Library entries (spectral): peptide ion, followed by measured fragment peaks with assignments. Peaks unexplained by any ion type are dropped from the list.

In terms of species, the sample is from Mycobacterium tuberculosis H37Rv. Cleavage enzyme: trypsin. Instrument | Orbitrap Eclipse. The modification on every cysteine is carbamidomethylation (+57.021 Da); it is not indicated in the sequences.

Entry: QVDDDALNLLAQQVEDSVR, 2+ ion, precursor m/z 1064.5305
175.12 [13] y1
200.14 [20] a2
210.12 [4] b2-H2O
211.11 [6] b2-NH3
228.13 [9] b2
231.06 [4] internal DD
302.10 [4] internal DDA
325.15 [5] b3-H2O
326.14 [5] b3-NH3
341.22 [5] internal LNL
346.09 [14] internal DDD
361.22 [32] y3
417.13 [10] internal DDDA
440.18 [6] b4-H2O
441.16 [5] b4-NH3
476.25 [15] y4
555.21 [15] b5-H2O
556.19 [25] b5-NH3
573.22 [4] b5
605.29 [18] y5
626.24 [11] b6-H2O
627.23 [30] b6-NH3
644.26 [11] b6
704.36 [17] y6
739.33 [8] b7-H2O
740.32 [10] b7-NH3
757.34 [11] b7
814.41 [4] y7-H2O
815.39 [5] y7-NH3
832.42 [21] y7
853.38 [7] b8-H2O
854.36 [7] b8-NH3
871.39 [5] b8
942.46 [7] y8-H2O
943.45 [9] y8-NH3
960.48 [37] y8
967.44 [26] b9-NH3
1014.49 [5] y9-NH3
1031.51 [100] y9
1055.52 [15] prec-H2O 2+
1127.57 [4] y10-NH3
1144.60 [80] y10
1257.68 [36] y11
1354.71 [5] y12-NH3
1371.73 [50] y12
1484.81 [13] y13
Estimated probability: 99%

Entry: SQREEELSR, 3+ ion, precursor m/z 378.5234
158.09 [30] y1-NH3
175.12 [100] y1
245.13 [28] y2-NH3
262.15 [76] y2
375.24 [67] y3
450.73 [15] y7-H2O 2+
459.74 [37] y7 2+
486.27 [16] y4-H2O
504.28 [30] y4
514.76 [18] y8-H2O 2+
515.25 [57] y8-NH3 2+
523.77 [11] y8 2+
602.29 [16] a5
630.28 [16] b5
744.36 [10] y6-H2O
762.37 [21] y6
Estimated probability: 99%